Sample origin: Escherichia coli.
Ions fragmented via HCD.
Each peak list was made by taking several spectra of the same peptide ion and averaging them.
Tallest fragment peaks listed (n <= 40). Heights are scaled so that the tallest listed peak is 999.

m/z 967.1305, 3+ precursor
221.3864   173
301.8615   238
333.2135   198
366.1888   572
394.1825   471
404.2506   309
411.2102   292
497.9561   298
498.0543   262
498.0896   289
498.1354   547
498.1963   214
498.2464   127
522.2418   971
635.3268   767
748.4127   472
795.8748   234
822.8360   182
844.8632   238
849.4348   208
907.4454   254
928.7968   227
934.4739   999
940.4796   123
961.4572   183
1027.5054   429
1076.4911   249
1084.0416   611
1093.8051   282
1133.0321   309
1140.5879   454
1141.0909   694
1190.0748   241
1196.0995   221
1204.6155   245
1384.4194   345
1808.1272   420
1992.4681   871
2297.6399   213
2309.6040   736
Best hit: AANHQIIGSSQMYATAQS[+79.9663]RETGIASVK
Match confidence: 20%
Other candidates: AANHQIIGSSQMYATAQSRET[+79.9663]GIASVK, 20%; AANHQIIGSSQMYAT[+79.9663]AQSRETGIASVK, 10%; something unlisted, 50%
Peak annotations for the leading candidate:
221.3864   173 = unassigned
301.8615   238 = unassigned
333.2135   198 = y3
366.1888   572 = a4
394.1825   471 = b4
404.2506   309 = y4
411.2102   292 = unassigned
497.9561   298 = unassigned
498.0543   262 = unassigned
498.0896   289 = unassigned
498.1354   547 = unassigned
498.1963   214 = unassigned
498.2464   127 = unassigned
522.2418   971 = b5
635.3268   767 = b6
748.4127   472 = b7
795.8748   234 = unassigned
822.8360   182 = unassigned
844.8632   238 = unassigned
849.4348   208 = unassigned
907.4454   254 = unassigned
928.7968   227 = unassigned
934.4739   999 = p-H3PO4 3+
940.4796   123 = unassigned
961.4572   183 = p-NH3 3+
1027.5054   429 = y20-H3PO4 2+
1076.4911   249 = y20 2+
1084.0416   611 = y21-H3PO4 2+
1093.8051   282 = unassigned
1133.0321   309 = y21 2+
1140.5879   454 = y22-H3PO4 2+
1141.0909   694 = y22-H3PO4 2+ 13C
1190.0748   241 = unassigned
1196.0995   221 = unassigned
1204.6155   245 = y23-H3PO4 2+
1384.4194   345 = unassigned
1808.1272   420 = unassigned
1992.4681   871 = unassigned
2297.6399   213 = unassigned
2309.6040   736 = unassigned